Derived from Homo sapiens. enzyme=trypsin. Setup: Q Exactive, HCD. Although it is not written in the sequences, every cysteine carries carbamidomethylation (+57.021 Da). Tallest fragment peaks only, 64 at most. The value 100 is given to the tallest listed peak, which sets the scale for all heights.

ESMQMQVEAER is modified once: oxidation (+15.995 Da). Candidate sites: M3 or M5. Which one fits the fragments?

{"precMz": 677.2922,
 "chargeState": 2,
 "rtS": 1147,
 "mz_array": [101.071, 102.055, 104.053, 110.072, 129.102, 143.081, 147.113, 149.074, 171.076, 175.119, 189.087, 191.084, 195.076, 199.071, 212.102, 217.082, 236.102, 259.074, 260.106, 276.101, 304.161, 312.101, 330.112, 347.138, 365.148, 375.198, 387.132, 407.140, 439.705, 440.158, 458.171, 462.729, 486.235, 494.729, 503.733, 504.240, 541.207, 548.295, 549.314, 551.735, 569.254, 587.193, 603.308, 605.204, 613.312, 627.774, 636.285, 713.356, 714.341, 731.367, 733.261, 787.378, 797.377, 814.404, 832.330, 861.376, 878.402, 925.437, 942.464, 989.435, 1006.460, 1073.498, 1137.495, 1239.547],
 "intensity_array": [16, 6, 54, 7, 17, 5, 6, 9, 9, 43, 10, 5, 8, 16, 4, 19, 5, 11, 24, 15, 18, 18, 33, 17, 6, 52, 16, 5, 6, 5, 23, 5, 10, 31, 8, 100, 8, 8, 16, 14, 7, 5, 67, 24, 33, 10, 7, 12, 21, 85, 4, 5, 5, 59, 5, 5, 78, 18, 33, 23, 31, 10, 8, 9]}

Ion(s) y(8)++ at 503.733, y(7) at 878.402 and y(8) at 1006.460: match for M5, no match for M3. Assigned site M5: ESMQM[Oxidation]QVEAER.

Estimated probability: 0.99
Interpreted peaks: 101.071 = Q immonium, 102.055 = a(1), 104.053 = M immonium, 175.119 = y(1), 189.087 = a(2), 199.071 = b(2)-H2O, 217.082 = b(2), 260.106 = int. MQ, 276.101 = int. QM[Oxidation], 304.161 = y(2), 330.112 = b(3)-H2O, 347.138 = int. SMQ, 375.198 = y(3), 407.140 = int. MQM[Oxidation], 439.705 = y(7)++, 458.171 = b(4)-H2O, 486.235 = y(4)-H2O, 494.729 = y(8)-H2O++, 503.733 = y(8)++, 504.240 = y(4), 569.254 = y(9)++, 603.308 = y(5), 605.204 = b(5)-H2O, 713.356 = y(6)-H2O, 714.341 = y(6)-NH3, 731.367 = y(6), 733.261 = b(6)-H2O, 814.404 = y(7)-CH4SO, 832.330 = b(7)-H2O, 861.376 = y(7)-NH3, 878.402 = y(7), 942.464 = y(8)-CH4SO, 989.435 = y(8)-NH3, 1006.460 = y(8), 1073.498 = y(9)-CH4SO, 1137.495 = y(9)